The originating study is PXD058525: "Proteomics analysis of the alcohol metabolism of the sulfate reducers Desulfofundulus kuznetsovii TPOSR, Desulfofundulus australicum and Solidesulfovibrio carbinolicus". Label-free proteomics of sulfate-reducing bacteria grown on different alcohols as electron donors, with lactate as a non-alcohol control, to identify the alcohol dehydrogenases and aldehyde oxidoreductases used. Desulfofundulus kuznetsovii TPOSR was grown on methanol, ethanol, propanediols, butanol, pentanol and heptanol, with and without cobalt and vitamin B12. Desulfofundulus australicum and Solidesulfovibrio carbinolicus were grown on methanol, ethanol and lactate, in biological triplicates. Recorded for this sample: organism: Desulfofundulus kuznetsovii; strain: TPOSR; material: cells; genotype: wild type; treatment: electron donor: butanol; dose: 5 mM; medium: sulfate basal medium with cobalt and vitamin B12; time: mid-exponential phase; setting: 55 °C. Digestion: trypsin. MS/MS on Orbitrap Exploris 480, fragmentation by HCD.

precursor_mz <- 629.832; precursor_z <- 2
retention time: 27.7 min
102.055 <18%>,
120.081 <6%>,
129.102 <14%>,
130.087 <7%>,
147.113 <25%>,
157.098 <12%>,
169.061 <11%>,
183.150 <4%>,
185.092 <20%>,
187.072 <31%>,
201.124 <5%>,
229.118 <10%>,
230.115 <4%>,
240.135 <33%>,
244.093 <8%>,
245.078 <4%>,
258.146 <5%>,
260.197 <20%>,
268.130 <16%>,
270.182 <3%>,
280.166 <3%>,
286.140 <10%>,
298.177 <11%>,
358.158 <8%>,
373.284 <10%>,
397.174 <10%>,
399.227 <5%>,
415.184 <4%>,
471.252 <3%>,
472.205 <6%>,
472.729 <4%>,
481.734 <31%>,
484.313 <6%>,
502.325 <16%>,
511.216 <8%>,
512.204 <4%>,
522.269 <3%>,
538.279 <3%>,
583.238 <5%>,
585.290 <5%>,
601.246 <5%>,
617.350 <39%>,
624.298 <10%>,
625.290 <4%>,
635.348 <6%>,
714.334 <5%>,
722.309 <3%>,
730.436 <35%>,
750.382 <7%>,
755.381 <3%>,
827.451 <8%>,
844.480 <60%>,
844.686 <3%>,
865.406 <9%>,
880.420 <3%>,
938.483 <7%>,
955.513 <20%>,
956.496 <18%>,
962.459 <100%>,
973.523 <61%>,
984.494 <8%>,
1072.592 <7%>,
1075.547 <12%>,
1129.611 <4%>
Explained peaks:
147.113: y1
260.197: y2
373.284: y3
502.325: y4
617.350: y5
730.436: y6
844.480: y7
973.523: y8
1072.592: y9
1129.611: y10
187.072: b2
286.140: b3
415.184: b4
129.102: y1-H2O
130.087: y1-NH3
484.313: y4-H2O
827.451: y7-NH3
955.513: y8-H2O
956.496: y8-NH3
169.061: b2-H2O
268.130: b3-H2O
397.174: b4-H2O
511.216: b5-H2O
512.204: b5-NH3
624.298: b6-H2O
625.290: b6-NH3
102.055: a1
258.146: a3
157.098: internal GV
201.124: internal VE-CO
229.118: internal VE
244.093: internal EN
245.078: internal DE
472.205: internal ENLD
Proposed sequence: EGVENLDEIIK [0.99]
Mods: none | Elemental formula: C54H91N13O21 | Monoisotopic mass: 1257.6452 Da | Cleavages seen: 10 of 10 | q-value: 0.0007 | Source protein: Pyruvate kinase (SAMN02745219_02798, A0A1M6K6L6)